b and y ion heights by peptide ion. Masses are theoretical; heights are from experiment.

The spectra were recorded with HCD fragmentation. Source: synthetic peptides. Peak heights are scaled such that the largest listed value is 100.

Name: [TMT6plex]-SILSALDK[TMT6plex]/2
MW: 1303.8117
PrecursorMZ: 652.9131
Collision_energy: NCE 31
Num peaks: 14
317.202 26 b(1)
376.276 100 y(1)
430.286 38 b(2)
491.303 19 y(2)
543.370 48 b(3)
604.387 20 y(3)
630.402 25 b(4)
675.424 20 y(4)
701.440 20 b(5)
762.456 56 y(5)
814.524 19 b(6)
875.540 42 y(6)
929.551 82 b(7)
988.624 21 y(7)

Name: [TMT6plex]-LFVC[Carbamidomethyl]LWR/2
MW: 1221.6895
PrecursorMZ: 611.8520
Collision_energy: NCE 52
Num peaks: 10
175.119 64 y(1)
343.254 76 b(1)
361.198 10 y(2)
474.282 5 y(3)
490.323 100 b(2)
589.391 33 b(3)
634.313 4 y(4)
733.381 3 y(5)
749.422 8 b(4)
880.450 2 y(6)

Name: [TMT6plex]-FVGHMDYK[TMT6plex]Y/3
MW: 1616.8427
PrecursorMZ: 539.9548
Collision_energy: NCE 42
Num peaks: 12
182.081 1 y(1)
335.697 10 b(4)++
377.239 29 b(1)
458.731 9 b(6)++
476.307 25 b(2)
533.328 100 b(3)
539.339 19 y(2)
670.387 9 b(4)
702.402 14 y(3)
817.429 11 y(4)
916.455 2 b(6)
948.470 5 y(5)

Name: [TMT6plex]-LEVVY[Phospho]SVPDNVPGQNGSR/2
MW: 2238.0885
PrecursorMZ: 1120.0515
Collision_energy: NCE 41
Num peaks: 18
175.119 19 y(1)
319.172 9 y(3)
343.254 42 b(1)
433.215 7 y(4)
472.297 100 b(2)
561.274 4 y(5)
571.365 52 b(3)
618.295 6 y(6)
670.434 27 b(4)
715.348 41 y(7)
814.417 7 y(8)
913.463 11 b(5)
928.460 42 y(9)
1000.495 8 b(6)
1099.564 3 b(7)
1140.539 23 y(11)
1239.608 2 y(12)
1326.640 4 y(13)

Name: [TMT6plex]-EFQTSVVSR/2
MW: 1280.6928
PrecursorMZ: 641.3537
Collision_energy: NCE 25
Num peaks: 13
175.119 92 y(1)
262.151 11 y(2)
359.213 87 b(1)
361.219 14 y(3)
506.281 21 b(2)
547.320 18 y(5)
648.367 24 y(6)
735.387 26 b(4)
822.419 35 b(5)
921.488 82 b(6)
923.495 100 y(8)
1020.556 75 b(7)
1107.588 71 b(8)

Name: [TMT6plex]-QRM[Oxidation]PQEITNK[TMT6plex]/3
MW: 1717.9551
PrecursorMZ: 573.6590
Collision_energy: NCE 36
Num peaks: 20
257.669 25 b(2)++
296.187 4 y(3)++
331.186 12 b(3)++
358.229 9 b(1)
376.276 25 y(1)
379.713 6 b(4)++
443.742 4 b(5)++
490.319 45 y(2)
508.263 19 b(6)++
514.330 6 b(2)
529.806 4 y(7)++
564.805 6 b(7)++
591.366 100 y(3)
615.329 3 b(8)++
672.351 3 b(9)++
704.450 41 y(4)
833.493 20 y(5)
961.552 3 y(6)
1058.604 25 y(7)
1343.694 6 b(9)

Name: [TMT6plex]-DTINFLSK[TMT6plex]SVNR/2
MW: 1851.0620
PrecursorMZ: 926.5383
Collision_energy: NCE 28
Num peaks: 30
175.119 34 y(1)
289.162 7 y(2)
345.197 43 b(1)
388.230 4 y(3)
446.245 36 b(2)
460.280 4 y(6)++
475.262 13 y(4)
559.329 23 b(3)
590.356 4 y(8)++
647.377 10 y(9)++
673.372 30 b(4)
689.411 8 b(8)++
703.919 5 y(10)++
732.927 13 b(9)++
754.443 100 y(11)++
782.461 6 b(10)++
820.440 22 b(5)
832.520 9 y(5)
839.482 22 b(11)++
919.552 27 y(6)
933.524 21 b(6)
1020.556 6 b(7)
1032.636 22 y(7)
1179.705 19 y(8)
1293.748 41 y(9)
1377.814 8 b(8)
1406.832 19 y(10)
1464.846 4 b(9)
1507.879 38 y(11)
1677.958 23 b(11)

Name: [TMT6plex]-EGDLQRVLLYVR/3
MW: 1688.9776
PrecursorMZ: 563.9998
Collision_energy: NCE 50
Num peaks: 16
175.119 55 y(1)
274.187 7 y(2)
359.213 12 b(1)
416.234 12 b(2)
437.251 10 y(3)
464.756 22 b(6)++
514.290 6 b(7)++
531.261 100 b(3)
550.335 10 y(4)
570.832 7 b(8)++
580.369 2 y(9)++
627.374 2 b(9)++
644.345 15 b(4)
663.419 13 y(5)
762.487 10 y(6)
772.404 9 b(5)

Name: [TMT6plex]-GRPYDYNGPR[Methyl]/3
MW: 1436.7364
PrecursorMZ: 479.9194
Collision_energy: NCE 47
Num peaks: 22
143.597 2 y(2)++
172.108 37 y(3)++
189.135 73 y(1)
222.150 18 b(2)++
229.130 6 y(4)++
270.676 3 b(3)++
286.187 7 y(2)
287.192 19 b(1)
343.209 64 y(3)
352.208 6 b(4)++
409.722 100 b(5)++
443.293 4 b(2)
457.252 23 y(4)
491.253 11 b(6)++
548.275 14 b(7)++
576.785 4 b(8)++
620.315 28 y(5)
703.409 2 b(4)
735.342 12 y(6)
818.436 4 b(5)
898.405 6 y(7)
995.458 10 y(8)

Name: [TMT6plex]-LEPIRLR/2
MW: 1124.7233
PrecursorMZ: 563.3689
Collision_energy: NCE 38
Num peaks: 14
175.119 59 y(1)
288.203 20 y(2)
327.724 10 y(5)++
343.254 47 b(1)
392.245 3 y(6)++
419.771 23 b(5)++
444.304 23 y(3)
472.297 100 b(2)
476.313 6 b(6)++
569.350 12 b(3)
654.441 51 y(5)
682.434 18 b(4)
783.484 11 y(6)
838.535 9 b(5)